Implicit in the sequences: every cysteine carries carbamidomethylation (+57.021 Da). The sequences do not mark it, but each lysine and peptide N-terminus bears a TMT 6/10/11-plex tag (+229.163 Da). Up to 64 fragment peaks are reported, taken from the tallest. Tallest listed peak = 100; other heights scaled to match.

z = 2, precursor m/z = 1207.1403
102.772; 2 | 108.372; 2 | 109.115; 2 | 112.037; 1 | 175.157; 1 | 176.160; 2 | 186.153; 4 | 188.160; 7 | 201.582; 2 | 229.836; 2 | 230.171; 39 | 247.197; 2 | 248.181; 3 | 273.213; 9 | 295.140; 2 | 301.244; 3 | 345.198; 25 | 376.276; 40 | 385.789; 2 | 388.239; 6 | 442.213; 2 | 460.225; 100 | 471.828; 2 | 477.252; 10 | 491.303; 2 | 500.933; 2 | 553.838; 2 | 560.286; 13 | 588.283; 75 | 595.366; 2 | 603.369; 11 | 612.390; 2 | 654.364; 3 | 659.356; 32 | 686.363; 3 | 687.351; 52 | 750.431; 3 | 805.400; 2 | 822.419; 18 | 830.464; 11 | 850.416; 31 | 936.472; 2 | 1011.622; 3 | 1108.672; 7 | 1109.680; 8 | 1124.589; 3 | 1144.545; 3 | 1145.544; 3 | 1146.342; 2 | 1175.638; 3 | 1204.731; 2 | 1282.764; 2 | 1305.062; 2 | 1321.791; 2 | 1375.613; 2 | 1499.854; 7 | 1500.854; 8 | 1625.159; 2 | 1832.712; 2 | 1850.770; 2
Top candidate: DDQVYPM[+15.9949]NPPKYDK, 0.99
Monoisotopic mass: 2412.2604 Da | Matched intensity: 81% | Bond coverage: 10 of 13 | Protein: Myosin-1 (Myh1, Q5SX40) | Precursor neutral mass: 2412.266 Da | Order taken from the database: P6-P9
What each peak is: 230.171 [intact tag], 345.198 [b1], 376.276 [y1], 442.213 [b2-H2O], 460.225 [b2], 491.303 [y2], 560.286 [a3], 588.283 [b3], 654.364 [y3], 659.356 [a4], 687.351 [b4], 822.419 [a5], 830.464 [internal PPKYD], 850.416 [b5], 1011.622 [y4], 1108.672 [y5], 1109.680 [y5 isotope], 1144.545 [b8-CH4SO], 1145.544 [b8-CH4SO isotope], 1499.854 [y9-CH4SO], 1500.854 [y9-CH4SO isotope]

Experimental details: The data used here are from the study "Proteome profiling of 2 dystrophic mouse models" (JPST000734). Sampled organism(s): Mus musculus. Sample conditions: strain: C57BL/6 background; material: tibialis anterior muscle; health: mixed: healthy and Duchenne muscular dystrophy models; time: 80 weeks of age; multiplexed genotypes: wild type, mdx, mdx52 (3 mice each); fraction: IEF fraction 39. Proteins were subjected to digestion with trypsin. Tandem mass spectra were obtained on Q Exactive by means of HCD fragmentation.